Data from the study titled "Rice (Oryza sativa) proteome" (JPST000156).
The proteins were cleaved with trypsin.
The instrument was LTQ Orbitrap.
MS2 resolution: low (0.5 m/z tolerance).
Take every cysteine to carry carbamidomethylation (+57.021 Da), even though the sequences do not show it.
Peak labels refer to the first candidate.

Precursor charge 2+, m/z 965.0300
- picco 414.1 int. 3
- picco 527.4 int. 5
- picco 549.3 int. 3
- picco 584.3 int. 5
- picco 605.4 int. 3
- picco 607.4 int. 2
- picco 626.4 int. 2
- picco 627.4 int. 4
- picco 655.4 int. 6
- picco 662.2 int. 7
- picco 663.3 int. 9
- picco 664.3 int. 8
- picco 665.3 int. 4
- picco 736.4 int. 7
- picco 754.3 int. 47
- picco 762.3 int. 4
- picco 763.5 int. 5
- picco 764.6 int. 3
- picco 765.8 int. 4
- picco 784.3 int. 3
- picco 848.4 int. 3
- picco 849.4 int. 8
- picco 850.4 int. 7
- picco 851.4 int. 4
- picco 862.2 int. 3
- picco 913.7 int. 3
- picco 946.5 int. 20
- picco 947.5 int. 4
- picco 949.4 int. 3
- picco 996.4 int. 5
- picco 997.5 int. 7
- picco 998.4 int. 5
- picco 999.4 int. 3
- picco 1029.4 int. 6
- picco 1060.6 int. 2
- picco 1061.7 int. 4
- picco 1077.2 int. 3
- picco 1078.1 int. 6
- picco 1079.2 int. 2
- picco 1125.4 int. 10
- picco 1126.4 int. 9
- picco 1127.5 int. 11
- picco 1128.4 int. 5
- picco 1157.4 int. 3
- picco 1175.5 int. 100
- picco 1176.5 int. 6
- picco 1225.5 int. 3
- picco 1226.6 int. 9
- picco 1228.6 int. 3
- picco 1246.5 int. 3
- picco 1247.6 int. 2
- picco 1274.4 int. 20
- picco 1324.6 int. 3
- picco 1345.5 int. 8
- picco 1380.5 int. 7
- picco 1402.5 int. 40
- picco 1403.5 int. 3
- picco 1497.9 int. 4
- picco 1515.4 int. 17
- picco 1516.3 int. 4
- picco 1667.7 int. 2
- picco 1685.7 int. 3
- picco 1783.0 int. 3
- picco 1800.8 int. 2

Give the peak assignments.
{"862.2": "y8", "949.4": "y9", "1175.5": "y11", "1274.4": "y12", "1345.5": "y13", "1402.5": "y14", "1515.4": "y15", "1685.7": "y17", "1800.8": "y18", "414.1": "b4", "655.4": "b7", "754.3": "b8", "1380.5": "b14", "1157.4": "y11-H2O", "736.4": "b8-H2O", "1176.5": "y11 13C", "1403.5": "y14 13C", "1516.3": "y15 13C"}

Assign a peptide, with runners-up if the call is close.
KDAVIGAVPESTLVSSIDK
Est. probability: 99%
Competing matches: none close

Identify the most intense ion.
The peak at m/z 1175.5 comes from y11, that is, the last 11 residues (PESTLVSSIDK), charge 1+.

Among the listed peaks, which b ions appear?
b4, b7, b8 and b14.